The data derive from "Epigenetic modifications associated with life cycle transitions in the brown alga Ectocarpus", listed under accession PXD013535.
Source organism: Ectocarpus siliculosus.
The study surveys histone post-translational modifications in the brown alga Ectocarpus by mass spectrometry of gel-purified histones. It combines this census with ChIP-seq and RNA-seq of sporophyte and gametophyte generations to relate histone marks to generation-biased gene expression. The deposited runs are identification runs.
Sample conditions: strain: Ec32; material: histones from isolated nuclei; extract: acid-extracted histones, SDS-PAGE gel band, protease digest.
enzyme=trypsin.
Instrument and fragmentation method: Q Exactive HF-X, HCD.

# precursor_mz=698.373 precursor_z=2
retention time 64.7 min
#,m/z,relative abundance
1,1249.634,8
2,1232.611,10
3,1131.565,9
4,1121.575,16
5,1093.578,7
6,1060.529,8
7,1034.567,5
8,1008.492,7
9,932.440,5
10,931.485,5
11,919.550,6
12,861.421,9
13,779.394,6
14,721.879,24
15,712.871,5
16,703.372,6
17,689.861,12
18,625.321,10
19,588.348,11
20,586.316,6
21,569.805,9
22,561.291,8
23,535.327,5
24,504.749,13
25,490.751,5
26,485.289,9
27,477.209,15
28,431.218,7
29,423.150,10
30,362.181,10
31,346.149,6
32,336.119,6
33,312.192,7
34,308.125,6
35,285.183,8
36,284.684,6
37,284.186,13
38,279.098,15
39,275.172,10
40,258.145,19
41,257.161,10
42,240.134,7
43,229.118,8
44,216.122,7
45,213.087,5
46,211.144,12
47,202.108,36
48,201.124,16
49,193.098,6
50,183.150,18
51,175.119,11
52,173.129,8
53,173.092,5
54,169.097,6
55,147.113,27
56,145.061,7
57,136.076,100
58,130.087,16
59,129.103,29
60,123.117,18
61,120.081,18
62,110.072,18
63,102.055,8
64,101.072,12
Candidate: [Gln->pyro-Glu]-QIHDIRDFLQK
How sure: 99%
Alternative assignments: none
Chemical formula: C63H98N18O18
Explained intensity: 40%
Bonds covered: 7 of 10
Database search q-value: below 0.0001
Measured neutral mass: 1394.731 Da
Assigned peaks:
101.072,Imm-Q
110.072,Imm-H
120.081,Imm-F
129.103,y1-H2O
130.087,y1-NH3
147.113,y1
257.161,y2-H2O
258.145,y2-NH3
275.172,y2
362.181,b3
431.218,b7^2
477.209,b4
504.749,b8^2
535.327,y4
561.291,b9^2
586.316,y9^2
625.321,b10^2
689.861,p-NH3^2
861.421,b7
1008.492,b8
1034.567,y8
1093.578,a9
1121.575,b9
1232.611,b10-NH3
1249.634,b10